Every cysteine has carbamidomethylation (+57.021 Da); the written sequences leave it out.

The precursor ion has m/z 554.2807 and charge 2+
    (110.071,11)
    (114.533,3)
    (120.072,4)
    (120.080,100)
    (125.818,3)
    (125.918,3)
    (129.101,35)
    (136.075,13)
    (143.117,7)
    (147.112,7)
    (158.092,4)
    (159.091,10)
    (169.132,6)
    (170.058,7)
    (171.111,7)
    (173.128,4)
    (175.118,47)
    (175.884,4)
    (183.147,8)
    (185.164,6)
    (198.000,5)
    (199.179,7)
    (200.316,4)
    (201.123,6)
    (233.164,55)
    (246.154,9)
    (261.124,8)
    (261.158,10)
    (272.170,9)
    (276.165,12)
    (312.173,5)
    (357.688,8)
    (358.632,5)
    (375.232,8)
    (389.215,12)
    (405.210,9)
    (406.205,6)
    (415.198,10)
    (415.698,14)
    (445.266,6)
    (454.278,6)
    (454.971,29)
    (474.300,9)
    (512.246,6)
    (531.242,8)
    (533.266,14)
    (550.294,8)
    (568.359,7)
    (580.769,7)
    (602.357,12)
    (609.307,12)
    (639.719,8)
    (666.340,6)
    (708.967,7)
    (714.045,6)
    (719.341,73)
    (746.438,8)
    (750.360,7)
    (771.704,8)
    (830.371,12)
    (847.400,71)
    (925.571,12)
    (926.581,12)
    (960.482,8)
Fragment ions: y1 at 175.118, y2 at 276.165, y3 at 405.210, y4 at 533.266, y5 at 719.341, y6 at 847.400, y7 at 960.482, b2 at 261.158, b3 at 389.215, y1-NH3 at 158.092, y6-NH3 at 830.371, y6-H2O²⁺ at 415.198, a2 at 233.164, Imm-F at 120.080, Imm-W at 159.091
Candidates:
1. FLQWQETR [confident]
Mods: none | Theoretical neutral mass: 1106.5509 Da | Matched intensity: 52% | Protein: N-acetyllactosaminide beta-1,3-N-acetylglucosaminyltransferase 3 (B3GNT3, Q9Y2A9) | Position in protein: 192-199 | Organism: Homo sapiens | Precursor neutral mass: 1106.547 Da | Stretches of unproven order: none

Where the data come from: Sampled organism(s): Homo sapiens. Fragmentation = HCD.